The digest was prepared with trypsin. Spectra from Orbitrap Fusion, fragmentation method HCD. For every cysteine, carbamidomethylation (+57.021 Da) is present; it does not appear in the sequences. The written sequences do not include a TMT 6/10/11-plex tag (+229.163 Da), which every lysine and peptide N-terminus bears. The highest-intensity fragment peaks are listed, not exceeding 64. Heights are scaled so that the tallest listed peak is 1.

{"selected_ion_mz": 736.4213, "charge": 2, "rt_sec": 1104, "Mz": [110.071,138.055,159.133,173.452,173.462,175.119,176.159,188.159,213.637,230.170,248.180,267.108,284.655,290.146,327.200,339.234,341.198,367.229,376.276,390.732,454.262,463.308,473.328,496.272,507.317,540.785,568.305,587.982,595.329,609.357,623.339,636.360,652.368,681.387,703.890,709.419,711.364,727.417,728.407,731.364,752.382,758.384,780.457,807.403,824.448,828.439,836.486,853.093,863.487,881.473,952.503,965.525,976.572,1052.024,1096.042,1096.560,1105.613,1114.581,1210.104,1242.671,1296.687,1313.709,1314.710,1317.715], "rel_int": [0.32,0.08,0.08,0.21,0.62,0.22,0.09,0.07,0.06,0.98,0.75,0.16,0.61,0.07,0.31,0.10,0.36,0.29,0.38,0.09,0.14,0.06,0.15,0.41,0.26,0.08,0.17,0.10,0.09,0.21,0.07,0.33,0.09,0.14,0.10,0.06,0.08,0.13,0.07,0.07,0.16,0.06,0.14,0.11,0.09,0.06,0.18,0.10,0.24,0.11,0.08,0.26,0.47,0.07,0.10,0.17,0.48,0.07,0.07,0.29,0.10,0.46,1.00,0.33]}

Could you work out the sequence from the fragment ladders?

The precursor appears at m/z 736.4213 with charge 2+; its neutral mass is 1470.828 Da.

y series, C-terminal residue first, counted from water plus a proton (19.018):
y1 376.276: +357.258 = K(+229.16)
y2 507.317: +131.041 = M
y3 636.360: +129.043 = E
y5 863.487: +227.127 = tentatively A + R, or L/I + N, or Q + V, order unknown
y6 976.572: +113.085 = L/I
y7 1105.613: +129.041 = E
Subtracting the last y ion from MH+: 366.22 = H with the terminal +229.16

The b ladder begins at 1.007 (a proton) and is read from the N-terminus:
b1 367.229: +366.222 = H with the terminal +229.16
b2 496.272: +129.043 = E
b3 609.357: +113.085 = L/I
b5 836.486: +227.129 = tentatively A + R, or L/I + N, or Q + V, order unknown
b6 965.525: +129.039 = E
b7 1096.560: +131.035 = M
Remainder from the last b ion to MH+ minus water: 357.26 = K(+229.16)

The steps fix HEL<227.129>EMK, where a mass stands for residues that they leave open. Read L as L or I.

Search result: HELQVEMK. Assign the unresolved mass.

QV accounts for the 227.129 gap (calc. 227.127).
Total: 1470.827 Da calculated, 1470.828 Da from the precursor.

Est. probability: 99%
Annotated peaks:
m/z 376.276: y1
m/z 507.317: y2
m/z 636.360: y3
m/z 863.487: y5
m/z 976.572: y6
m/z 1105.613: y7
m/z 367.229: b1
m/z 496.272: b2
m/z 609.357: b3
m/z 836.486: b5
m/z 965.525: b6
m/z 1096.560: b7
m/z 339.234: a1
m/z 727.417: p-H2O^2
m/z 110.071: imm. H
m/z 230.170: cleaved tag
Further peaks fit a co-eluting peptide: HSAGELQQM[Oxidation]MVECSK, 3+, precursor 737.03. Ions: b2 454.262, y2 463.308, y3 623.339, b5 711.364, y4 752.382, b6 824.448, b7 952.503